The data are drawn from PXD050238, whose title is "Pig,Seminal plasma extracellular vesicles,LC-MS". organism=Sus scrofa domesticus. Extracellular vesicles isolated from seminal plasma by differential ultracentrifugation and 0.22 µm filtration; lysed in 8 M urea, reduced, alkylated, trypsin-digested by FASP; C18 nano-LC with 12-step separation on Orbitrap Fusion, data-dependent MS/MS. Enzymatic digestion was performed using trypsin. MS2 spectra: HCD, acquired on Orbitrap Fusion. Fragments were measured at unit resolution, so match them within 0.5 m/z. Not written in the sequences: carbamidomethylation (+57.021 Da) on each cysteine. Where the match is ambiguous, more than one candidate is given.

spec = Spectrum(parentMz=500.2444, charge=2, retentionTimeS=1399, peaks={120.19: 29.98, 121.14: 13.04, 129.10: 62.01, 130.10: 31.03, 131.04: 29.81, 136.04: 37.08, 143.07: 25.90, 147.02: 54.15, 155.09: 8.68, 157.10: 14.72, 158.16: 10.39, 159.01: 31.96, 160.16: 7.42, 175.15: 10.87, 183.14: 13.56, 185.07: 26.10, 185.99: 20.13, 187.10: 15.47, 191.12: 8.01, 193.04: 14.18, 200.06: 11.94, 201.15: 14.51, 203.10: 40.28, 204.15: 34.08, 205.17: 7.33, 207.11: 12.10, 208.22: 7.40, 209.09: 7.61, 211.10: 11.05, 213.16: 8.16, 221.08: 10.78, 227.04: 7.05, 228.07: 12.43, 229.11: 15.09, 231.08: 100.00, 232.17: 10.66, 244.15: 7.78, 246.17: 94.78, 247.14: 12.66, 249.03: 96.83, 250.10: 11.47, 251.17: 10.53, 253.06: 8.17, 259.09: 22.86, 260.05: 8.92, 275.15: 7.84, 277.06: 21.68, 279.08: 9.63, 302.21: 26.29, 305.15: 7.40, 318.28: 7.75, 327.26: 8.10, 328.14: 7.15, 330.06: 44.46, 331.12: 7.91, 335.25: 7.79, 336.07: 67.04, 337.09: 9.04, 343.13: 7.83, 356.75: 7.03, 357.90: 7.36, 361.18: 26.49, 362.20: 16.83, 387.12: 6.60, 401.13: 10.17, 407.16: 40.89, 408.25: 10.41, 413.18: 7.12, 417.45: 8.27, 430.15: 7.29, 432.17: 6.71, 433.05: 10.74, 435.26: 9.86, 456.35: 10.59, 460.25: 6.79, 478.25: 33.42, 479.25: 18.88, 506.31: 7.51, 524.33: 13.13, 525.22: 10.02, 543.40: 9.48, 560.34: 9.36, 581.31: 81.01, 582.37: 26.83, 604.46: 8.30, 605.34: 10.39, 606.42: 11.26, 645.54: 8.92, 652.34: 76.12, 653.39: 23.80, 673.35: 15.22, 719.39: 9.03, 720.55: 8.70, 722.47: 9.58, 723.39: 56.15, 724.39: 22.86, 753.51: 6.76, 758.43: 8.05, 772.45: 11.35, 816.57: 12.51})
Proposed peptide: EFAAGYN[Deamidated]VK, secure, 99%
PTMs: deamidation on N7; Monoisotopic mass: 998.4709 Da; Intensity explained: 41%; Cleavages seen: 7 of 8; Protein: Phospholipid hydroperoxide glutathione peroxidase (GPX4, P36968); Residues: 118-126; Observed mass: 998.474 Da; Order taken from the database: E1-F2
Ion assignments:
- 120.19: imm(F)
- 129.10: y1-H2O
- 136.04: imm(Y)
- 147.02: y1
- 229.11: y2-NH3
- 246.17: y2
- 249.03: a2
- 259.09: b2-H2O
- 277.06: b2
- 330.06: b3-H2O
- 343.13: y3-H2O
- 361.18: y3
- 506.31: y4-H2O
- 524.33: y4
- 581.31: y5
- 582.37: y5 isotope
- 652.34: y6
- 653.39: y6 isotope
- 723.39: y7
- 724.39: y7 isotope